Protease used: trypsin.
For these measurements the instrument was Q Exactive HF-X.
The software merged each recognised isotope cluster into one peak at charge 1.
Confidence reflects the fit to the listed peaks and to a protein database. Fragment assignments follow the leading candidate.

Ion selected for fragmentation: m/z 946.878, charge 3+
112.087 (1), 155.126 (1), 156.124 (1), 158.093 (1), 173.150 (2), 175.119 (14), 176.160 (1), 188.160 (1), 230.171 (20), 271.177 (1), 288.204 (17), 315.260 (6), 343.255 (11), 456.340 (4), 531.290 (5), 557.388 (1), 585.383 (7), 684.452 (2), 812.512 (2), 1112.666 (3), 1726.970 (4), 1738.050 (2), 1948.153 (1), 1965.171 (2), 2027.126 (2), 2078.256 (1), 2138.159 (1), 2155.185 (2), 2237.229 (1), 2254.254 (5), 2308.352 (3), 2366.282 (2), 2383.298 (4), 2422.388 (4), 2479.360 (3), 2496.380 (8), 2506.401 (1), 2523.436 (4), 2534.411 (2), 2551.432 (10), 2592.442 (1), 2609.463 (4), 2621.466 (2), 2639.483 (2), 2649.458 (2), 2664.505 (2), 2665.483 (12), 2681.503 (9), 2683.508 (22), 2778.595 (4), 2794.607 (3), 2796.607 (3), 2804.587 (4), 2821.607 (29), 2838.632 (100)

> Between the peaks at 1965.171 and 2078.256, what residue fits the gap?
It works out to 113.085, which fits leucine or isoleucine (L/I) (residue mass 113.084).

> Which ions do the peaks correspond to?
* 175.119 = y1
* 288.204 = y2
* 531.290 = y4
* 1726.970 = y13
* 2027.126 = y16
* 2155.185 = y17
* 2254.254 = y18
* 2383.298 = y19
* 2496.380 = y20
* 343.255 = b1
* 456.340 = b2
* 585.383 = b3
* 684.452 = b4
* 812.512 = b5
* 1112.666 = b8
* 1738.050 = b12
* 1965.171 = b14
* 2078.256 = b15
* 2308.352 = b17
* 2422.388 = b18
* 2551.432 = b19
* 2664.505 = b20
* 158.093 = y1-NH3
* 271.177 = y2-NH3
* 2138.159 = y17-NH3
* 2237.229 = y18-NH3
* 2366.282 = y19-NH3
* 2479.360 = y20-NH3
* 1948.153 = b14-NH3
* 2534.411 = b19-NH3
* 315.260 = a1
* 557.388 = a3
* 2523.436 = a19
* 2838.632 = precursor
* 112.087 = immonium R-NH3
* 230.171 = cleaved tag

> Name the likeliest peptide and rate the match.
(+229.16)-LLEVQGSRPGK(+229.16)NVQLTENEIR
Probability correct: 99%
Could also be: none in contention